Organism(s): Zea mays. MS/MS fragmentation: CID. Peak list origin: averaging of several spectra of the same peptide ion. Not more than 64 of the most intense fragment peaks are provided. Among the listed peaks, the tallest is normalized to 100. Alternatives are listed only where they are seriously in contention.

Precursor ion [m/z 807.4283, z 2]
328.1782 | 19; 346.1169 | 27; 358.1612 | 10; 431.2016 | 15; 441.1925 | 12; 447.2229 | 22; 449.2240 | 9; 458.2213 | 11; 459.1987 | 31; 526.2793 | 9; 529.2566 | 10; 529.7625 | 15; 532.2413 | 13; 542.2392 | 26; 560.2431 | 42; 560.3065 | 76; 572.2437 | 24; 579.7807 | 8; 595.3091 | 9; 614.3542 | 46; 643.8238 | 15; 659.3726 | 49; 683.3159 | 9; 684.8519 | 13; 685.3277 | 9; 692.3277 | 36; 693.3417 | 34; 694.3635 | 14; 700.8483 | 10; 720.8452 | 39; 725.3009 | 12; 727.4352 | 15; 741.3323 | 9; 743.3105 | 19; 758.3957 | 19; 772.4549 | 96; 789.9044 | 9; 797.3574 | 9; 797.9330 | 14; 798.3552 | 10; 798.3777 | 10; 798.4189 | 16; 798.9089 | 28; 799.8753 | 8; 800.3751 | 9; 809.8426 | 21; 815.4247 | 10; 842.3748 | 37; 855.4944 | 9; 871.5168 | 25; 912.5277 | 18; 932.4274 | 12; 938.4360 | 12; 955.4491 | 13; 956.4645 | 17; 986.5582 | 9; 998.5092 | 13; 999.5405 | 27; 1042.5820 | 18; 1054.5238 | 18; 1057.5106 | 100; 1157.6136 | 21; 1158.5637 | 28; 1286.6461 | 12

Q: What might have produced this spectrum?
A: VEVEDGNVLVISGQR, probability 99%

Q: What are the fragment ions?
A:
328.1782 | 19 b3; 346.1169 | 27 none; 358.1612 | 10 none; 431.2016 | 15 none; 441.1925 | 12 none; 447.2229 | 22 y4; 449.2240 | 9 none; 458.2213 | 11 none; 459.1987 | 31 none; 526.2793 | 9 none; 529.2566 | 10 none; 529.7625 | 15 none; 532.2413 | 13 none; 542.2392 | 26 none; 560.2431 | 42 none; 560.3065 | 76 y5; 572.2437 | 24 b5; 579.7807 | 8 none; 595.3091 | 9 none; 614.3542 | 46 none; 643.8238 | 15 y12^2; 659.3726 | 49 y6; 683.3159 | 9 none; 684.8519 | 13 y13-17^2; 685.3277 | 9 none; 692.3277 | 36 none; 693.3417 | 34 none; 694.3635 | 14 none; 700.8483 | 10 none; 720.8452 | 39 none; 725.3009 | 12 b7-18; 727.4352 | 15 none; 741.3323 | 9 none; 743.3105 | 19 b7; 758.3957 | 19 none; 772.4549 | 96 y7; 789.9044 | 9 none; 797.3574 | 9 none; 797.9330 | 14 none; 798.3552 | 10 none; 798.3777 | 10 none; 798.4189 | 16 precursor-18^2; 798.9089 | 28 precursor-17^2; 799.8753 | 8 none; 800.3751 | 9 none; 809.8426 | 21 none; 815.4247 | 10 none; 842.3748 | 37 b8; 855.4944 | 9 none; 871.5168 | 25 y8; 912.5277 | 18 none; 932.4274 | 12 none; 938.4360 | 12 b9-17; 955.4491 | 13 b9; 956.4645 | 17 none; 986.5582 | 9 none; 998.5092 | 13 none; 999.5405 | 27 none; 1042.5820 | 18 y10; 1054.5238 | 18 b10; 1057.5106 | 100 none; 1157.6136 | 21 y11; 1158.5637 | 28 none; 1286.6461 | 12 y12

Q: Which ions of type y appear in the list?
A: y4, y5, y6, y7, y8, y10, y11 and y12.

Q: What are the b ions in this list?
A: b3, b5, b7, b8, b9 and b10.